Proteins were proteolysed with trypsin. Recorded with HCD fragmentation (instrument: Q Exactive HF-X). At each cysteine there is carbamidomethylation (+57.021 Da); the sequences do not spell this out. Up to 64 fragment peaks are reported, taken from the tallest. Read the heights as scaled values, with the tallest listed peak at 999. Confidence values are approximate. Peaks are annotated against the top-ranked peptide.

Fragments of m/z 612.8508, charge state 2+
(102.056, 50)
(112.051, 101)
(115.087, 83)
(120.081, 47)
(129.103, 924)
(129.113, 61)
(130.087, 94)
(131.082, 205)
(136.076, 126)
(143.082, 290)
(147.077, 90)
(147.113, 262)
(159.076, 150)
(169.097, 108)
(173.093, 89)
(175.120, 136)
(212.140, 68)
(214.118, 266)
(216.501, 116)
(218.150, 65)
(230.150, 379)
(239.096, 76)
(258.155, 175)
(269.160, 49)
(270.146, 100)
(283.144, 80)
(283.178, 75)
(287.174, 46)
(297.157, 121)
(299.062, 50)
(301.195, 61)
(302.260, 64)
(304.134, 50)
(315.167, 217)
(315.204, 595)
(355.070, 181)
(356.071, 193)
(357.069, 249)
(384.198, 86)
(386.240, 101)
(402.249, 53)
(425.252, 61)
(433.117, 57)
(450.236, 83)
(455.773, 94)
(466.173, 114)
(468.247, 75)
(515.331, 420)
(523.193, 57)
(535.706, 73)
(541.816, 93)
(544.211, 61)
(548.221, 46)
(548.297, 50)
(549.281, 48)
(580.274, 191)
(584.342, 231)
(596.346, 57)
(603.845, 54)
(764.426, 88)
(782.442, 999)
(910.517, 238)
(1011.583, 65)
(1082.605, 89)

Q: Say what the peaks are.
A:
m/z 147.11: y1 +K
m/z 218.15: y2 +A
m/z 315.20: y3 +P
m/z 386.24: y4 +A
m/z 584.34: y6 +PT
m/z 782.44: y8 +PT
m/z 455.77: y9²⁺ +K
m/z 1011.58: y10 +T
m/z 541.82: y11²⁺ +A
m/z 143.08: b2 +AA
m/z 214.12: b3 +A
m/z 315.17: b4 +T
m/z 129.10: y1-H2O
m/z 130.09: y1-NH3
m/z 764.43: y8-H2O
m/z 297.16: b4-H2O
m/z 425.25: b5-H2O
m/z 115.09: a2
m/z 287.17: a4
m/z 603.85: p-H2O²⁺
m/z 169.10: int. AP
m/z 173.09: int. AT
m/z 212.14: int. TK-H2O
m/z 230.15: int. TK
m/z 270.15: int. PTA
m/z 468.25: int. PTPTA

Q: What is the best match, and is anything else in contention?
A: AAATKPTPTAPAK (0.99)